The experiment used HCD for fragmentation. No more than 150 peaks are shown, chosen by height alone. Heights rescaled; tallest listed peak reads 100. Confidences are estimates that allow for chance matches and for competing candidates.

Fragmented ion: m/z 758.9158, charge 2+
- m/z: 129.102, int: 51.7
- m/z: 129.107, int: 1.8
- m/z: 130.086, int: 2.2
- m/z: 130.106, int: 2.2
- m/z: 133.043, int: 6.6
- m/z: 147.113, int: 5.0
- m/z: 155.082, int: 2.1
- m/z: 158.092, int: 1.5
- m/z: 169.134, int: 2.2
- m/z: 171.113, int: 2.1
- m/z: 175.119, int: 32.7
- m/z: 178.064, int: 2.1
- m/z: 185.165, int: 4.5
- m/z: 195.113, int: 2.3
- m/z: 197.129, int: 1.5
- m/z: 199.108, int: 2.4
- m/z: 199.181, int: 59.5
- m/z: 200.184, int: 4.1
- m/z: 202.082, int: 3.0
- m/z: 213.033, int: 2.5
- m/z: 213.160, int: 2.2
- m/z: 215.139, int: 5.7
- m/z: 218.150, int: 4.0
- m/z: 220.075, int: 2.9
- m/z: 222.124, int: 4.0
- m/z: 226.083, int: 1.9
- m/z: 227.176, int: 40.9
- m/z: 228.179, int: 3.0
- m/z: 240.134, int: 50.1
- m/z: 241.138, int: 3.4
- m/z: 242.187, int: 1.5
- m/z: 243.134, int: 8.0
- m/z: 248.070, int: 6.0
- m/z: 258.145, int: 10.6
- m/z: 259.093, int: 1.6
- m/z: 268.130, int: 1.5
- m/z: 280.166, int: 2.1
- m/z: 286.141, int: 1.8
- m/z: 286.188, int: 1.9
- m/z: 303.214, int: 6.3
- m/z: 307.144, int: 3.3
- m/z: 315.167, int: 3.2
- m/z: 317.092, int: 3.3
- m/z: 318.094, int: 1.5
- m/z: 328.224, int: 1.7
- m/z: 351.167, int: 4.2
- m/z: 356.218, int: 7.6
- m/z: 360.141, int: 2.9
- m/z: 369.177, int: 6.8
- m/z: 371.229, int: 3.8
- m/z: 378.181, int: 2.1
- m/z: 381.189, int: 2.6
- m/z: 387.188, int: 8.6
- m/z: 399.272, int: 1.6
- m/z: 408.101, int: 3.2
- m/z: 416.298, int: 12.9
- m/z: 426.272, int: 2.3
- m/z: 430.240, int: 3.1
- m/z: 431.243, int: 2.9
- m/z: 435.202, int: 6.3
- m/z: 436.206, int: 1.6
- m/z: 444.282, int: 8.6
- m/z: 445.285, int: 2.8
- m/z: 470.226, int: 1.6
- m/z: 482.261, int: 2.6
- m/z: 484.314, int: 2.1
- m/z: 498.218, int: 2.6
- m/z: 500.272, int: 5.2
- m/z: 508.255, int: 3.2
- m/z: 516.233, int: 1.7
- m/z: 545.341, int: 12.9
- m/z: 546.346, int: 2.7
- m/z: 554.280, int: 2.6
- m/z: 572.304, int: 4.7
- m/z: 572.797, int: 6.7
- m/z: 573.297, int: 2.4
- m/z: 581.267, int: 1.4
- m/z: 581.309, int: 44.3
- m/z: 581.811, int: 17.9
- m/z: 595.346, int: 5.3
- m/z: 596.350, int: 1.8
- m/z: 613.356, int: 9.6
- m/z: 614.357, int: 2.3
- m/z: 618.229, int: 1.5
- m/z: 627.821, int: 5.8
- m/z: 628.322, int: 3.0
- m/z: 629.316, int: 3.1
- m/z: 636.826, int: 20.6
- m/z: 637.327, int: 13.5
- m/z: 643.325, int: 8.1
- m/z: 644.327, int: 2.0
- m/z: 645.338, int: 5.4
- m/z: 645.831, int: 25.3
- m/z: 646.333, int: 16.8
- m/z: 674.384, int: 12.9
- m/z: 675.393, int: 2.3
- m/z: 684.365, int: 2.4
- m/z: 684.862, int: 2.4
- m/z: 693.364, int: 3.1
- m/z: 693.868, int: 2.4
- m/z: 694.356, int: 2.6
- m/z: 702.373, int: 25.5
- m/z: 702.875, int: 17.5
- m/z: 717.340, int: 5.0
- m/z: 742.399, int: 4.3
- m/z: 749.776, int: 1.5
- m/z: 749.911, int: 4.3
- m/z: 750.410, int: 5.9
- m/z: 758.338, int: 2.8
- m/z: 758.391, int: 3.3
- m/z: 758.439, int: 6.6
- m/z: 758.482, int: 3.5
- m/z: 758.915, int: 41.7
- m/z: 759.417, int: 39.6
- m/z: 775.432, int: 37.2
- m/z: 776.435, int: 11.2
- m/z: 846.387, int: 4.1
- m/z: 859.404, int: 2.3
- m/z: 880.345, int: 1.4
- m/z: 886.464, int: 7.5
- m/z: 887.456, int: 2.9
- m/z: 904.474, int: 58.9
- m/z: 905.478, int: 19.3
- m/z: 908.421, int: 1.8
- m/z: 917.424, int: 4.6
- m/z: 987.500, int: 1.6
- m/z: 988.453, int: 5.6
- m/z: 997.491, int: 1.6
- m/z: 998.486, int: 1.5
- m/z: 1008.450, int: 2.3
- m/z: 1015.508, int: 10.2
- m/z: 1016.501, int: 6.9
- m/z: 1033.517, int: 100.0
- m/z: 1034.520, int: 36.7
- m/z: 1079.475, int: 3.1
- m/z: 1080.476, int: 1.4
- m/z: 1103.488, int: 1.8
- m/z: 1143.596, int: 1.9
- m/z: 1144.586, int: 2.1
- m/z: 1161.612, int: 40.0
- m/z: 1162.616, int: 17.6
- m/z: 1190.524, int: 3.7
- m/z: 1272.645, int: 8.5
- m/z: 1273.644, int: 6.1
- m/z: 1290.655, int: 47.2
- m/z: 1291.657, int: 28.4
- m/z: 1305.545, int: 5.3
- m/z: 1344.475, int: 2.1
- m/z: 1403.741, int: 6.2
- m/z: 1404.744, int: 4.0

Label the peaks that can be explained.
175.119 [y1 +R], 303.214 [y2 +K], 416.298 [y3 +L], 545.341 [y4 +E], 674.384 [y5 +E], 775.432 [y6 +T], 904.474 [y7 +E], 1033.517 [y8 +E], 1161.612 [y9 +K], 581.309 [y9²⁺], 1290.655 [y10 +E], 645.831 [y10²⁺], 1403.741 [y11 +L], 702.373 [y11²⁺], 227.176 [b2 +IL], 356.218 [b3 +E], 484.314 [b4 +K], 613.356 [b5 +E], 742.399 [b6 +E], 158.092 [y1-NH3], 286.188 [y2-NH3], 399.272 [y3-NH3], 886.464 [y7-H2O], 887.456 [y7-NH3], 1015.508 [y8-H2O], 508.255 [y8-H2O²⁺], 1143.596 [y9-H2O], 1144.586 [y9-NH3], 572.304 [y9-H2O²⁺], 572.797 [y9-NH3²⁺], 1272.645 [y10-H2O], 636.826 [y10-H2O²⁺], 693.364 [y11-H2O²⁺], 595.346 [b5-H2O], 199.181 [a2], 328.224 [a3], 749.911 [p-H2O²⁺], 758.915 [p²⁺], 215.139 [internal LE-CO], 240.134 [internal EK-H2O], 242.187 [internal LK], 243.134 [internal LE], 258.145 [internal EK], 259.093 [internal EE], 360.141 [internal EET], 369.177 [internal EKE-H2O], 371.229 [internal LEK], 387.188 [internal EKE], 500.272 [internal LEKE], 516.233 [internal EKEE], 200.184 [a2+i], 228.179 [b2+i], 241.138 [internal EK-H2O+i], 546.346 [y4+i], 573.297 [y9-NH3²⁺+i], 581.811 [y9²⁺+i], 596.350 [b5-H2O+i], 614.357 [b5+i], 637.327 [y10-H2O²⁺+i], 646.333 [y10²⁺+i], 675.393 [y5+i], 693.868 [y11-H2O²⁺+i], 702.875 [y11²⁺+i], 750.410 [p-H2O²⁺+i], 759.417 [p²⁺+i], 776.435 [y6+i], 905.478 [y7+i], 1034.520 [y8+i], 1162.616 [y9+i], 1273.644 [y10-H2O+i], 1291.657 [y10+i], 1404.744 [y11+i]

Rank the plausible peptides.
ILEKEETEELKR (0.99)

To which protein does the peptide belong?
X-ray repair cross-complementing protein 6 (XRCC6, P12956), residues 328 to 339.

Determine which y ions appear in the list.
y1, y2, y3, y4, y5, y6, y7, y8, y9, y10 and y11.

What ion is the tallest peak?
m/z 1033.517 represents y8, namely the last 8 residues (EETEELKR), charge 1+.

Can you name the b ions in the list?
b2, b3, b4, b5 and b6.